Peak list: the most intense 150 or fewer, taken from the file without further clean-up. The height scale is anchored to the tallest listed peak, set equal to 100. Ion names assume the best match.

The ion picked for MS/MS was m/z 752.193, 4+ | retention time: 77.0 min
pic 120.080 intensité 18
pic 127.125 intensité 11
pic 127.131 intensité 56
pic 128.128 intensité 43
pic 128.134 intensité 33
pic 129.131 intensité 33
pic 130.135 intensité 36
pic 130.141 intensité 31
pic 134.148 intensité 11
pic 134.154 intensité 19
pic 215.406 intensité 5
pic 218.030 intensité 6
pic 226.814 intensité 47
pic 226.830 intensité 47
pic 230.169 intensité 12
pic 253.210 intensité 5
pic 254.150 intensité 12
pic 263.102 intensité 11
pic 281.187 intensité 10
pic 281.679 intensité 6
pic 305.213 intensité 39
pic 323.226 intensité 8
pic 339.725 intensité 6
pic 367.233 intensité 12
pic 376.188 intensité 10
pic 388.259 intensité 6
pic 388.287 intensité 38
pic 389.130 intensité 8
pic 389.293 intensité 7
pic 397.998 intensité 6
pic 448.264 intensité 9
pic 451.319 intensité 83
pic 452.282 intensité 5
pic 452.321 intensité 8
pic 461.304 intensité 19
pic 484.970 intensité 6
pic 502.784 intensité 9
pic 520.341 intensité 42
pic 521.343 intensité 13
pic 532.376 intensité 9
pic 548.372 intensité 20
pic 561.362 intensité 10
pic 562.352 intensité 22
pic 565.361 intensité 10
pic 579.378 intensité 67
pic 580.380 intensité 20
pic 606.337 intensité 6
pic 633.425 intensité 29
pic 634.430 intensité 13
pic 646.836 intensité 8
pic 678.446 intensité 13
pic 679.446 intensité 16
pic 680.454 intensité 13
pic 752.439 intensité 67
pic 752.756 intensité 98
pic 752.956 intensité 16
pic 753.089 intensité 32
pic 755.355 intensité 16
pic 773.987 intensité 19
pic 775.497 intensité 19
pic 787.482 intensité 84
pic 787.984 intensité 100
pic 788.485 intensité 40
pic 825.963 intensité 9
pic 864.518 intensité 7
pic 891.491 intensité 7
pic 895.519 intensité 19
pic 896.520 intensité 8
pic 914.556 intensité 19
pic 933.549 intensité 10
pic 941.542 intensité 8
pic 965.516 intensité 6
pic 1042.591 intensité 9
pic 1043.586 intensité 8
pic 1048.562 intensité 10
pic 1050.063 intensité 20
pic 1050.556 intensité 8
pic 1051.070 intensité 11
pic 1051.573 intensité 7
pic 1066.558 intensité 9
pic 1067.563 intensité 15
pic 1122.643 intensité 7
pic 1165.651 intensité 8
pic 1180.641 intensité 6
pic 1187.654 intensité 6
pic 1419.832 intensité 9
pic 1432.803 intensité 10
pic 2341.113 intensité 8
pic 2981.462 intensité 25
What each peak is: 451.319 y(1) +K[TMTpro], 579.378 y(2) +Q, 678.446 y(3) +V, 339.725 y(3)^2+, 965.516 y(6) +GDD, 1066.558 y(7) +T, 1432.803 y(11), 520.341 b(2) +SK[TMTpro], 633.425 b(3) +I, 895.519 b(5) +FD, 448.264 b(5)^2+, 1042.591 b(6) +F, 787.482 b(8)^2+ +VK[TMTpro], 864.518 b(10)^2+ +PG, 562.352 y(2)-NH3, 281.679 y(2)-NH3^2+, 1048.562 y(7)-H2O, 254.150 int PGV, 367.233 int PGVI, 376.188 int IFD, 389.130 int TGDD, 679.446 int FVK[TMTpro], 120.080 imm F, 305.213 tag ion, 127.125 reporter, 127.131 reporter, 128.128 reporter, 128.134 reporter, 129.131 reporter, 130.135 reporter, 130.141 reporter, 134.148 reporter, 134.154 reporter, 452.321 y(1) M+1, 521.343 b(2) M+1, 580.380 y(2) M+1, 634.430 b(3) M+1, 680.454 int FVK[TMTpro] M+1, 787.984 b(8)^2+ M+1, 788.485 b(8)^2+ M+2, 896.520 b(5) M+1, 1043.586 b(6) M+1
Candidate: SK[TMTpro]IFDFVK[TMTpro]PGVITGDDVQK[TMTpro] [99%]
Calculated monoisotopic mass: 3004.7419 Da; Cleavages seen: 11 of 18; Measured neutral mass: 3004.743 Da; Order not shown by the fragments: S1-K2, F4-D5, V7-K8, P9-G10, V11-I12, G14-D16

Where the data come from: The digesting enzyme was trypsin. Data acquired on Orbitrap Fusion Lumos.